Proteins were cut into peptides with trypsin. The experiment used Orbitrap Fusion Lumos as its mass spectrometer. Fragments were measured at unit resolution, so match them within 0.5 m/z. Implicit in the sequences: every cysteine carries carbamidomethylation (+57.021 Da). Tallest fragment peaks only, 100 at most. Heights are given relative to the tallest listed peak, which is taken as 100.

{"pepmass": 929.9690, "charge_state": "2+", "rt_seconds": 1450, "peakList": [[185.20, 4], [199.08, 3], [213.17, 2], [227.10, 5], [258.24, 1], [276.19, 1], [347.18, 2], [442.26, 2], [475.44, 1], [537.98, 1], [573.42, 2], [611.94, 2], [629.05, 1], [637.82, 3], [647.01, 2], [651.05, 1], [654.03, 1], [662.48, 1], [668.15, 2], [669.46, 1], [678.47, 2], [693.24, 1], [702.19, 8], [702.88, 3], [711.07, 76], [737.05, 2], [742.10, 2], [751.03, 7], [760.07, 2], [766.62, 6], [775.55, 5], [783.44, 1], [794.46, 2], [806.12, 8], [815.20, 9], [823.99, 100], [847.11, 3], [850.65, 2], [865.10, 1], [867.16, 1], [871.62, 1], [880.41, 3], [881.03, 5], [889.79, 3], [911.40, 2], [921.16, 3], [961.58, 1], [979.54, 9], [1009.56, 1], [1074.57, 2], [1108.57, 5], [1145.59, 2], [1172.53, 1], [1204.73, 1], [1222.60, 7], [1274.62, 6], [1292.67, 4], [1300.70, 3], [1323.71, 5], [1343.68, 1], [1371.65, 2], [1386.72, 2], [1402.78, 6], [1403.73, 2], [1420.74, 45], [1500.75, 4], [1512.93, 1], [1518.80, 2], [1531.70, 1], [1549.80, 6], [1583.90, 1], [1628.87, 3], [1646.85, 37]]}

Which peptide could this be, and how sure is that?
{"VIPEPTNEGQRYQAEK": "99%"}

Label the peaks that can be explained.
y(2) at 276.19 | y(3) at 347.18 | y(6) at 794.46 | y(8) at 979.54 | y(9) at 1108.57 | y(10) at 1222.60 | y(10)++ at 611.94 | y(11) at 1323.71 | y(12) at 1420.74 | y(12)++ at 711.07 | y(13) at 1549.80 | y(13)++ at 775.55 | y(14) at 1646.85 | y(14)++ at 823.99 | b(2) at 213.17 | y(12)-H2O at 1402.78 | y(14)-H2O at 1628.87 | y(14)-H2O++ at 815.20 | a(2) at 185.20 | parent-H2O++ at 921.16

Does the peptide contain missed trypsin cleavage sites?
1; cleavage was missed after R11.